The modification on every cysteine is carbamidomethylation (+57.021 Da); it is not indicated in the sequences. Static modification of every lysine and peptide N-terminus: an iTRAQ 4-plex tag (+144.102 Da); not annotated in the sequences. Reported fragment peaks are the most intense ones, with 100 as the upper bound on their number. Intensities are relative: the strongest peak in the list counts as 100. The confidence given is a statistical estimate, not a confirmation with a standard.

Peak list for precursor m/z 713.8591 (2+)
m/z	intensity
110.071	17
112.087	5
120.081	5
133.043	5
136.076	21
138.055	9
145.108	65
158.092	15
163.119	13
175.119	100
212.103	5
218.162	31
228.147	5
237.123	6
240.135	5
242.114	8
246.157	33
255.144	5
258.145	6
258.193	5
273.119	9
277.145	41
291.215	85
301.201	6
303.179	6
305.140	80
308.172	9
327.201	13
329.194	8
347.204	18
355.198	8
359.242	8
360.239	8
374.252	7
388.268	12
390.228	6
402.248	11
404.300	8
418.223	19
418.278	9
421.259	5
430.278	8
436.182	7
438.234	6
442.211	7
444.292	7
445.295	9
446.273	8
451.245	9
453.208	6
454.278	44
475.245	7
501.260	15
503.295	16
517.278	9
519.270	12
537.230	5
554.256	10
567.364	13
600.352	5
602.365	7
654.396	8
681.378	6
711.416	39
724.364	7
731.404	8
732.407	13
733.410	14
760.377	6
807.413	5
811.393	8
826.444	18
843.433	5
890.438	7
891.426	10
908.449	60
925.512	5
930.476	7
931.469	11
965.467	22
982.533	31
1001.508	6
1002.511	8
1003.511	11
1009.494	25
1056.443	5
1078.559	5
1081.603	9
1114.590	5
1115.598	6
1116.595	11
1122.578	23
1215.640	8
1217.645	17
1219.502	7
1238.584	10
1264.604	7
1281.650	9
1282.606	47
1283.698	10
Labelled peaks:
  112.087 immonium R-NH3
  133.043 immonium C(cam)
  136.076 immonium Y
  145.108 tag ion
  158.092 y1-NH3
  175.119 y1
  240.135 internal SGI-H2O
  242.114 internal PSG
  258.145 internal SGI
  273.119 y2-NH3
  277.145 a1
  305.140 b1
  355.198 internal PSGI
  390.228 a2
  418.223 b2
  436.182 y3-NH3
  453.208 y3
  501.260 b3-H2O
  519.270 b3
  537.230 y4-NH3
  554.256 y4
  724.364 y6
  760.377 b6
  811.393 y7
  890.438 y8-H2O
  891.426 y8-NH3
  908.449 y8
  1009.494 y9
  1122.578 y10
Hits:
#1 CITPSGITYDR, probability 0.99
Modified residues: only the fixed ones
Molecular formula: C58[13C]3H99N16[15N]O20S
Calculated monoisotopic mass: 1425.7044 Da
Precursor error: -0.5 ppm
Cleavages seen: 9 of 10
Protein: E3 ubiquitin-protein ligase CHIP (Stub1, Q9WUD1)
Species: Mus musculus
Peptide ends: one end was not made by the enzyme
Order not shown by the fragments: Y9-D10

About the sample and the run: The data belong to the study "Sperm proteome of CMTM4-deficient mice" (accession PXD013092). The sample was obtained from Mus musculus. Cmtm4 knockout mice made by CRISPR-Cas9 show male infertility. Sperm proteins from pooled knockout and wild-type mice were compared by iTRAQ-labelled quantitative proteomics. Recorded for this sample: material: sperm; itraq mix: Cmtm4 knockout and wild type. Digest: trypsin. MS instrument: Q Exactive.